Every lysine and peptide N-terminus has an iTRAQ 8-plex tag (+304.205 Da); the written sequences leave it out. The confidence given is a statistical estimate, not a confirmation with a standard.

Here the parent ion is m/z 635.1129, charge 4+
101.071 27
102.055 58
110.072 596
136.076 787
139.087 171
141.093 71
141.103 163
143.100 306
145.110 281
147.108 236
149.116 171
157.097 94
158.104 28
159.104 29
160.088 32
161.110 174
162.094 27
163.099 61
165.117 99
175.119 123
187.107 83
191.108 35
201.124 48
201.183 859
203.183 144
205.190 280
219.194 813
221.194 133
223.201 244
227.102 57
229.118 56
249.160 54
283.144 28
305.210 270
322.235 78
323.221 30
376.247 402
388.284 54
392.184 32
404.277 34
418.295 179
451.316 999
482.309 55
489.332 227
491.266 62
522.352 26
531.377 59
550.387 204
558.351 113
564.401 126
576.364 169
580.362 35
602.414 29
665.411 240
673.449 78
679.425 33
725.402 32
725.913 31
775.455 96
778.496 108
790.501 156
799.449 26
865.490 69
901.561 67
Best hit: AISPDKDNFYLDVK 99%
Mods: only the fixed ones
Chemical formula: C95[13C]21H185N26[15N]3O33
Monoisotopic mass: 2536.4305 Da
Precursor mass error: -3.2 ppm
Explained intensity: 34%
Backbone bonds with an ion: 8 of 13
Protein match: NAD(P) transhydrogenase, mitochondrial (A0A3Q1H1D4)
Taxon: Acanthochromis polyacanthus
Residues the ladder does not order: P4-N8, F9-Y10
Peak assignments: 136.076 [imm(Y)] | 305.210 [tag ion] | 376.247 [b1] | 451.316 [y1] | 489.332 [b2] | 550.387 [y2] | 558.351 [b3-H2O] | 576.364 [b3] | 665.411 [y3] | 725.402 [b8(2+)] | 778.496 [y4]

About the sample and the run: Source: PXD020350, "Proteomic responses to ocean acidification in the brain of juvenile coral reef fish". The specimen is from Acanthochromis polyacanthus. Sample details: material: whole brain; time: juvenile, 5 weeks old; extract: protein, tryptic peptides, SCX fractionated; mixed channels: control and elevated CO2 (short-term, long-term, inter-generational) for sensitive and tolerant parental phenotypes. Protein digestion was performed with trypsin. Measured on Q Exactive HF.